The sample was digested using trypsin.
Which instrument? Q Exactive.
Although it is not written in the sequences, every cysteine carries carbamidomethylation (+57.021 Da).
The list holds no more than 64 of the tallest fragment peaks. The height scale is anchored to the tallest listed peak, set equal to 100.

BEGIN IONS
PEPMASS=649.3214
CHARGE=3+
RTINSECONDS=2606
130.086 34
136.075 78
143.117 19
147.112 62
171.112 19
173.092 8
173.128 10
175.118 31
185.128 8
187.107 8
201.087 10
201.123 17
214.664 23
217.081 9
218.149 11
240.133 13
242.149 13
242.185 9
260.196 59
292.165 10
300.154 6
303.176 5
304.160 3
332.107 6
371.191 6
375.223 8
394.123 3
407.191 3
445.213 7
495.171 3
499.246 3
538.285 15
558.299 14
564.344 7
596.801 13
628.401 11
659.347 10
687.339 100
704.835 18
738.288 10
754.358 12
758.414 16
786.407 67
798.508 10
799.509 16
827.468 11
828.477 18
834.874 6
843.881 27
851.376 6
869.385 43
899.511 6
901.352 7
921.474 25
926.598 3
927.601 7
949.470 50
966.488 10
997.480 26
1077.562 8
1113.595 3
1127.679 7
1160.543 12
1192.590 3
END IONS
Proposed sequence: SRNSLEVYKDTDYDLK
Confidence: 99%
Modifications: none; Elemental formula: C84H132N22O31; Monoisotopic mass: 1944.9429 Da; Error: -0.3 ppm; Explained intensity: 72%; Cleavages seen: 11 of 15; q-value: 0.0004; Precursor neutral mass: 1944.942 Da
Annotation:
y1	147.112
y2	260.196
y3	375.223
y4	538.285
y6	754.358
y7	869.385
y8	997.480
y8++	499.246
y9	1160.543
b4	445.213
b5	558.299
b6	687.339
b7	786.407
b8	949.470
b9	1077.562
b10	1192.590
b10++	596.801
b12++	704.835
b14++	843.881
y1-NH3	130.086
y2-H2O	242.185
y7-H2O	851.376
b14-H2O++	834.874
a6	659.347
a7	758.414
a8	921.474
int SL-CO	173.128
int SL	201.123
int DT	217.081
int YK	292.165
int DTD	332.107
int DYD	394.123
int YKD	407.191
int DTDY	495.171
Y immonium	136.075